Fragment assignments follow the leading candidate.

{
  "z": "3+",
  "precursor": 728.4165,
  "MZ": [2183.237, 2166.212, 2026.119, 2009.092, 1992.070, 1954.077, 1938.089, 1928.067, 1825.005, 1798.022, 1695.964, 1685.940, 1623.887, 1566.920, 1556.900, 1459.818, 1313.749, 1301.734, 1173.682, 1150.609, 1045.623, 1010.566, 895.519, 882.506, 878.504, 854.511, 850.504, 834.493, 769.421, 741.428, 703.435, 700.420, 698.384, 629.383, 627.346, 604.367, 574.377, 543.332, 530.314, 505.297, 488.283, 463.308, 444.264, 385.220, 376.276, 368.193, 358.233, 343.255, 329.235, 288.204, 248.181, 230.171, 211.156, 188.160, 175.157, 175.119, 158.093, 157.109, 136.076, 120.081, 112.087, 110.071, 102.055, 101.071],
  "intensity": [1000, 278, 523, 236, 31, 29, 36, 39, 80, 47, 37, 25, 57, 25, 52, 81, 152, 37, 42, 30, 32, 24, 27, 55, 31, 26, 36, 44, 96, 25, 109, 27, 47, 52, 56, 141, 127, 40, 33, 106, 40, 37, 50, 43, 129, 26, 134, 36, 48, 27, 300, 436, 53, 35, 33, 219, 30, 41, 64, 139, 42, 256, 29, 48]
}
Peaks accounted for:
  101.07 imm. Q
  102.06 imm. E
  112.09 imm. R-NH3
  120.08 b2-NH3^2
  157.11 y1-H2O
  158.09 y1-NH3
  175.12 y1
  230.17 whole tag
  368.19 b3-NH3
  385.22 b3
  488.28 y4
  627.35 b5
  698.38 b6
  741.43 a7
  769.42 b7
  854.51 a8
  882.51 b8
  1010.57 b9
  1045.62 y7
  1173.68 y8
  1301.73 y9
  1556.90 y12
  1566.92 b12
  1685.94 y13
  1695.96 b13
  1825.01 b14
  1928.07 y15
  1938.09 b15
  2183.24 precursor
Proposed sequence: RVELEAALQQAK[TMT6plex]EELAR (confidence 99%)
Chemical formula: C91[13C]4H164N27[15N]O30
Calculated monoisotopic mass: 2182.2273 Da
Precursor mass error: +0.2 ppm
Matched intensity: 45%
Bond coverage: 14 of 16
Protein: Keratin, type II cytoskeletal 4 (KRT4, P19013)
Residues: 401-417
Stretches of unproven order: R1-V2, A11-K12

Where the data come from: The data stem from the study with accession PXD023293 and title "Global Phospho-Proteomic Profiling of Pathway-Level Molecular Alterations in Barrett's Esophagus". Species: Homo sapiens. Sample details: material: esophageal biopsy; multiplexed: Barrett's esophagus, paired adjacent normal and non-Barrett's control biopsies. Digested with trypsin. Instrument: Q Exactive HF-X. The peak lists were processed by MaxQuant, which moves fragments of known charge to their 1+ m/z.